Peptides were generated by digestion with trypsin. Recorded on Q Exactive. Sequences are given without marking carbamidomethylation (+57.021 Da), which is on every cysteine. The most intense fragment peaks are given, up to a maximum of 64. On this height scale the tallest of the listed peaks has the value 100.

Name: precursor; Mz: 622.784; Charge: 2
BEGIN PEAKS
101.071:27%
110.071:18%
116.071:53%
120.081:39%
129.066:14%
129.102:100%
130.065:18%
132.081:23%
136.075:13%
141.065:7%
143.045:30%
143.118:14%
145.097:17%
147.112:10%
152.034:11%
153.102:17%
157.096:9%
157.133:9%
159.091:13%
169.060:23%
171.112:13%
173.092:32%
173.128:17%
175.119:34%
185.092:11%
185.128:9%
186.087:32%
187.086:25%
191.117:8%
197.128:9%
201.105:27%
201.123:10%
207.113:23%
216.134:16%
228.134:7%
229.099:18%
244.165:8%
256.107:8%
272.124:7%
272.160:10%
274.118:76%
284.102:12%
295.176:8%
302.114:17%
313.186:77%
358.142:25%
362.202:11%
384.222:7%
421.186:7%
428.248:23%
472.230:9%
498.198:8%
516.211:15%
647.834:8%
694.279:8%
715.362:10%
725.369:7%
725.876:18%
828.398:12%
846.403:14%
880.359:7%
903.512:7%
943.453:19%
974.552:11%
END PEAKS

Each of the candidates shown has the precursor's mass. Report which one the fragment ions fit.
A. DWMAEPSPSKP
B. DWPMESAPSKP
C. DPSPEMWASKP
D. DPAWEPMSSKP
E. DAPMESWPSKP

Answer: B
How many b and y ions does each candidate match? 6 for A, 8 for B, 2 for C, 2 for D and 3 for E.

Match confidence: 99%
Peak identities:
116.071: y1
159.091: immonium W
244.165: y2
274.118: a2
284.102: b2-H2O
302.114: b2
313.186: y3-H2O
358.142: PME internal
384.222: APSK internal
428.248: y4
472.230: y9++
516.211: PMESA internal
715.362: y7
828.398: y8-H2O
846.403: y8
943.453: y9
Further peaks fit a co-eluting peptide: TAVAVDTIISQK, charge 2, m/z 623.35; its peaks: y1 147.112, b2 173.092, b3 272.160, y3 362.202, y8 903.512, y9 974.552